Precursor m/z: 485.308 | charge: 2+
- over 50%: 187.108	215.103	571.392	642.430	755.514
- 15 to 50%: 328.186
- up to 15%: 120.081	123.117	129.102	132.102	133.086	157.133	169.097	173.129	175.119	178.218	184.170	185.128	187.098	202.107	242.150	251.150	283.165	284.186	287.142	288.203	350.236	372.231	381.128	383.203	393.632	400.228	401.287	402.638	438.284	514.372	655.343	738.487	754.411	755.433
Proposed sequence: DVLAGLLLR 0.99
PTMs: none
Theoretical neutral mass: 968.6019 Da
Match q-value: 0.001
Protein's organism: Homo sapiens
Fragment assignments: 175.119 is y1+, 288.203 is y2+, 401.287 is y3+, 514.372 is y4+, 571.392 is y5+, 642.430 is y6+, 755.514 is y7+, 215.103 is b2+, 328.186 is b3+, 738.487 is y7-NH3+, 187.108 is a2+, 157.133 is internal LA-CO, 185.128 is internal LA, 242.150 is internal LAG

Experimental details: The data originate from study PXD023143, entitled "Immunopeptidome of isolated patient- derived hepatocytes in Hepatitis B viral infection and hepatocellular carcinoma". Source organism: Homo sapiens. No enzymatic digestion preceded the measurement of these peptides. MS2 spectra: HCD, acquired on Orbitrap Fusion Lumos.